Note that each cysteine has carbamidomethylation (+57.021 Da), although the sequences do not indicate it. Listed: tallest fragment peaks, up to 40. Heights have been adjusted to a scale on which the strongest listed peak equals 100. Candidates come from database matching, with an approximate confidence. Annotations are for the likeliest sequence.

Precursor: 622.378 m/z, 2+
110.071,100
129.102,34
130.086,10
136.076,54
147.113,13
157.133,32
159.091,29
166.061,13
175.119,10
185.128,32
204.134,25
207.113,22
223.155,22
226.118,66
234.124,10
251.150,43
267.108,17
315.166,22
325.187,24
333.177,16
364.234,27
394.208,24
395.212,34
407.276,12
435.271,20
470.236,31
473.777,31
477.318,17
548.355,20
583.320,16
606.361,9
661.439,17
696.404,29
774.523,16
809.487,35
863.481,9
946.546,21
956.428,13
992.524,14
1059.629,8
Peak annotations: 147.113 y1 +K; 204.134 y2 +G; 333.177 y3 +E; 470.236 y4 +H; 583.320 y5 +L; 696.404 y6 +L; 809.487 y7 +L; 946.546 y8 +H; 473.777 y8(2+); 1059.629 y9 +L; 185.128 b2 +AL; 435.271 b4 +LH; 548.355 b5 +L; 661.439 b6 +L; 774.523 b7 +L; 129.102 y1-H2O; 130.086 y1-NH3; 315.166 y3-H2O; 157.133 a2; 407.276 a4; 223.155 internal LH-CO; 251.150 internal LH; 267.108 internal HE; 364.234 internal LLH; 477.318 internal LLHL; 110.071 immonium H
Peptide call: ALLHLLLHEGK, probability 0.99
Modifications: none; Intensity explained: 67%; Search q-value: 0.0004; Measured neutral mass: 1242.741 Da; Cleavage: one end was not made by the enzyme

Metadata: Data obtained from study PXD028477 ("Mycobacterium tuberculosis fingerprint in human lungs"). Organisms in this study: Homo sapiens and Mycobacterium tuberculosis H37Rv. The sample: material: exhaled breath condensate; extract: total protein, trypsin digest. Digestion protease: trypsin. Spectrometer: Q Exactive HF-X.